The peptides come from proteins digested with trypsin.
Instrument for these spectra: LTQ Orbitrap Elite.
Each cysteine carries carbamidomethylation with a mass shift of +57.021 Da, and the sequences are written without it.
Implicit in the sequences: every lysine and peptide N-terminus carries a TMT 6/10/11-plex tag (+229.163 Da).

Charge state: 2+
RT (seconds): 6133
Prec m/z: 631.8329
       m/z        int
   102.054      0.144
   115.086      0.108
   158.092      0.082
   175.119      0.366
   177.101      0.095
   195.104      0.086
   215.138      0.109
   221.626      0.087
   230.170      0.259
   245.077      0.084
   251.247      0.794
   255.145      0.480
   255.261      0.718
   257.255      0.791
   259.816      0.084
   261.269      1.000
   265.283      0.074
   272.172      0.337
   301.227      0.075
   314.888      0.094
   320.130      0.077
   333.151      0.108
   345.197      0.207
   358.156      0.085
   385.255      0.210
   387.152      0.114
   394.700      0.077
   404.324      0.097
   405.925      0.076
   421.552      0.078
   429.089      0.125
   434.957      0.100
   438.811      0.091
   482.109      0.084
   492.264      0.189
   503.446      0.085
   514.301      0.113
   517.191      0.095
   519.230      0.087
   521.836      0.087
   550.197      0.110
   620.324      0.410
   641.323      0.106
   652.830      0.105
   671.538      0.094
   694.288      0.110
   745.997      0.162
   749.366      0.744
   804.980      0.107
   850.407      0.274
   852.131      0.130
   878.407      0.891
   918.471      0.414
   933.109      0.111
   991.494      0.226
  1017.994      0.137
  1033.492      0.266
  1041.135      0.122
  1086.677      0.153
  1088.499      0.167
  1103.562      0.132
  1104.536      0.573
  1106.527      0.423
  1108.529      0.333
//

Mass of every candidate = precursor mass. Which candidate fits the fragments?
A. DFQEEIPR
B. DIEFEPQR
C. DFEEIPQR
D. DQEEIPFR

Option: A; peptide: DFQEEIPR. Number of matched b and y ions: 11 for A, 3 for B, 4 for C and 3 for D.

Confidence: very strong, 99%
Explained peaks: 175.119 -> y1; 272.172 -> y2; 385.255 -> y3; 514.301 -> y4; 918.471 -> y7; 345.197 -> b1; 492.264 -> b2; 620.324 -> b3; 749.366 -> b4; 878.407 -> b5; 991.494 -> b6; 158.092 -> y1-NH3; 255.145 -> y2-NH3; 387.152 -> int. QEE; 102.054 -> imm E; 230.170 -> whole tag